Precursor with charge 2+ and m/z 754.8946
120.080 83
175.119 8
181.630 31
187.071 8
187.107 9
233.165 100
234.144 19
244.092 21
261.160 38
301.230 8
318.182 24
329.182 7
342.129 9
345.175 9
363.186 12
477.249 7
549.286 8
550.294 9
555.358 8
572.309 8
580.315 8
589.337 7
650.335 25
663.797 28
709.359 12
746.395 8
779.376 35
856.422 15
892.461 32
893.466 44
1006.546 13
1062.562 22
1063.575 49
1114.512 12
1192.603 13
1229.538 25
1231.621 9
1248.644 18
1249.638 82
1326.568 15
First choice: FLGEGLIETSVESK
Confidence: secure
Elemental formula: C67H109N15O24
Share of listed intensity explained: 52%
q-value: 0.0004
Measured neutral mass: 1507.775 Da
Order not fixed by the main ion series: F1-L2, G5-L6, S10-V11, S13-K14
Fragment annotation:
imm. F: 120.080
int. GE: 187.071
int. SV: 187.107
a_2: 233.165
y_2: 234.144
int. GEG: 244.092
b_2: 261.160
b_3: 318.182
y_3-H2O: 345.175
y_3: 363.186
y_5: 549.286
y_6: 650.335
y_7: 779.376
y_8: 892.461
y_10: 1062.562
y_12: 1248.644

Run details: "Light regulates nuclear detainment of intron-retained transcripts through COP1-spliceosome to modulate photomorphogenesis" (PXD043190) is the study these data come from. The sample was taken from Arabidopsis thaliana. The sample: genotype: DCS1 overexpression (YFP tag); treatment: immunoprecipitation bait DCS1 (YFP tag). The digestion used trypsin. Peptides were fragmented with HCD and the spectra were recorded on Orbitrap Fusion.